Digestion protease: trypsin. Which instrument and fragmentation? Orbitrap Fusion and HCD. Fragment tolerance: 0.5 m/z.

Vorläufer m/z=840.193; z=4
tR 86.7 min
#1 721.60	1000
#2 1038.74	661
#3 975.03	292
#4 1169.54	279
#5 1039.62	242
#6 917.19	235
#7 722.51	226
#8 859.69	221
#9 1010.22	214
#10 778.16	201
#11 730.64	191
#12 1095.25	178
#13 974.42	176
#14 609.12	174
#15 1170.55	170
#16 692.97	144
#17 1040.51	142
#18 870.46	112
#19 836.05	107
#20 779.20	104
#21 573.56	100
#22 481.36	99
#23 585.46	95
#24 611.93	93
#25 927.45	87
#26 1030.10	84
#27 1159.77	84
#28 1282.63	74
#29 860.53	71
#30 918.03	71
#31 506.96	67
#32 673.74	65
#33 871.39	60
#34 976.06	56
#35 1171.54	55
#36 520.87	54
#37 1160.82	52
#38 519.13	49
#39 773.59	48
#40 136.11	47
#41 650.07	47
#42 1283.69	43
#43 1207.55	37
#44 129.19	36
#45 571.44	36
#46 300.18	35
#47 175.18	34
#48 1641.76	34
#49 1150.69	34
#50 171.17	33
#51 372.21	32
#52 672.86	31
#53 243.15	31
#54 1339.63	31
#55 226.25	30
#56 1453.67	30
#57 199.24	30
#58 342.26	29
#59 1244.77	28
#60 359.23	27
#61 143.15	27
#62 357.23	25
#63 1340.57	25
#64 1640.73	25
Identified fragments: 175.18 y1 | 372.21 y6++ | 609.12 y10++ | 672.86 y11++ | 721.60 y12++ | 778.16 y13++ | 859.69 y14++ | 917.19 y15++ | 611.93 y15+++ | 974.42 y16++ | 650.07 y16+++ | 1010.22 y17++ | 673.74 y17+++ | 1038.74 y18++ | 692.97 y18+++ | 1095.25 y19++ | 730.64 y19+++ | 1159.77 y20++ | 773.59 y20+++ | 1244.77 y22++ | 870.46 b8 | 927.45 b9 | 520.87 b10++ | 1169.54 b11 | 585.46 b11++ | 1282.63 b12 | 1339.63 b13 | 1640.73 b16 | 1150.69 y20-H2O++ | 359.23 a4 | 836.05 prec-H2O++++ | 136.11 Imm-Y | 871.39 b8 isotope | 1170.55 b11 isotope | 1283.69 b12 isotope | 1340.57 b13 isotope
Leading candidate: GSELDRVLGLELGADDYLPKPFNDRELVAR (0.98)
Mods: none; Formula: C148H237N41O48; Calculated mass: 3356.7365 Da; Matched intensity: 71%; Bond coverage: 15 of 29; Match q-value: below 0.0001; Neutral mass: 3356.743 Da; Stretches of unproven order: G1-L8, P21-D24, R25-A29